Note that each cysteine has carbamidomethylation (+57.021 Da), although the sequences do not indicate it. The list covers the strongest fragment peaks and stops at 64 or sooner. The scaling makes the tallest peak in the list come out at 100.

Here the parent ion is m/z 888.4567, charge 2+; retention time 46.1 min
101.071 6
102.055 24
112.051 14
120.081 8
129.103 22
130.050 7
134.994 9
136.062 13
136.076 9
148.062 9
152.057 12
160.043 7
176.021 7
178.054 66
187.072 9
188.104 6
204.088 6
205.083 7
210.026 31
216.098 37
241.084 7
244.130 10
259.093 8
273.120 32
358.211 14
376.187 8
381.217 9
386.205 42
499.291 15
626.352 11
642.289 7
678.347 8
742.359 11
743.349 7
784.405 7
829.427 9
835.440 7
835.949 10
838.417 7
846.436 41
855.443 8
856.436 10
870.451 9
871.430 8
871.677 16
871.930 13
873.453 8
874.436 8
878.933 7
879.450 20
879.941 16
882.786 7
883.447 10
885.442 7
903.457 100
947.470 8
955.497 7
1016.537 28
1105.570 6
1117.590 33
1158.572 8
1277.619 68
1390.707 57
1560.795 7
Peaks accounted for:
678.347 y6
846.436 y8
903.457 y9
1016.537 y10
1117.590 y11
1277.619 y12
1390.707 y13
216.098 b2
273.120 b3
386.205 b4
499.291 b5
873.453 b8
102.055 y1-18
885.442 y9-18
642.289 b6-17
742.359 b7-18
743.349 b7-17
855.443 b8-18
188.104 a2
358.211 a4
879.450 precursor-18(2+)
879.941 precursor-17(2+)
Potential peptides:
1) NTGIICTIGPASRSVET (confidence 99%)
Modifications: only the fixed ones
Elemental formula: C73H126N22O27S
Calculated mass: 1774.8883 Da
Precursor error: +5.9 ppm
Intensity explained: 56%
Bonds covered: 9 of 16
Neutral mass: 1774.899 Da

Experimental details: Sample organism: Homo sapiens. Sample conditions: genotype: PCSK1 knockout. The proteins were cleaved with trypsin. The mass spectrometer was Orbitrap Exploris 480.